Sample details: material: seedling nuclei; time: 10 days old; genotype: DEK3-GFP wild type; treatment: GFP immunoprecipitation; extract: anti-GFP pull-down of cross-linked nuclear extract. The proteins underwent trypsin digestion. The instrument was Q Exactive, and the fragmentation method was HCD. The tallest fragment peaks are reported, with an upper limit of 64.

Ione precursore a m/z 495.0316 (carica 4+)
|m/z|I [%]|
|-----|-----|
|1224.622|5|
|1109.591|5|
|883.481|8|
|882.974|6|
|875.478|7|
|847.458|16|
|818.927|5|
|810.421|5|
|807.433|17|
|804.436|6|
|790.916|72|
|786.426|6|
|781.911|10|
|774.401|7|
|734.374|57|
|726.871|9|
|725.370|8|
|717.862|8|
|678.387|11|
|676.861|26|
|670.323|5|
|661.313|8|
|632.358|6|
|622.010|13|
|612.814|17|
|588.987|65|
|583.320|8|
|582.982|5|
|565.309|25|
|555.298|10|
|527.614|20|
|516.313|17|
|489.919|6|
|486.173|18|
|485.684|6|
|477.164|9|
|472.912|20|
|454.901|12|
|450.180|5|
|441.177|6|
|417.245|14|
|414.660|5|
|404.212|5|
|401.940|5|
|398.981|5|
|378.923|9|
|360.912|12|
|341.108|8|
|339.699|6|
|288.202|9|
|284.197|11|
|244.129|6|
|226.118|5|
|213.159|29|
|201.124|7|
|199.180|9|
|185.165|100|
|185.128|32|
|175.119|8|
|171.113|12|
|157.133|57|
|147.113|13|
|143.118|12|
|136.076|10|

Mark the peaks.
143.118 (internal-VA-CO); 147.113 (y1); 157.133 (internal-AL-CO); 171.113 (internal-VA); 185.128 (internal-AL); 185.165 (a2); 213.159 (b2); 244.129 (internal-DK); 284.197 (b3); 339.699 (y5^2); 489.919 (y12^3); 527.614 (y13^3); 555.298 (y9^2); 565.309 (y14^3); 588.987 (y15^3); 612.814 (y10^2); 622.010 (y16^3); 676.861 (y11^2); 678.387 (y5); 725.370 (y12-H2O^2); 734.374 (y12^2); 781.911 (y13-H2O^2); 790.916 (y13^2); 807.433 (y6); 847.458 (y14^2); 882.974 (y15^2); 883.481 (y15^2 M+1); 1109.591 (y9); 1224.622 (y10)

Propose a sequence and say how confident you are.
- LVALIDKDSSKEFRVEK [confident, 99%]

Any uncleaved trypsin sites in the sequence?
Missed cleavage count: 3; located after K7, K11 and R14.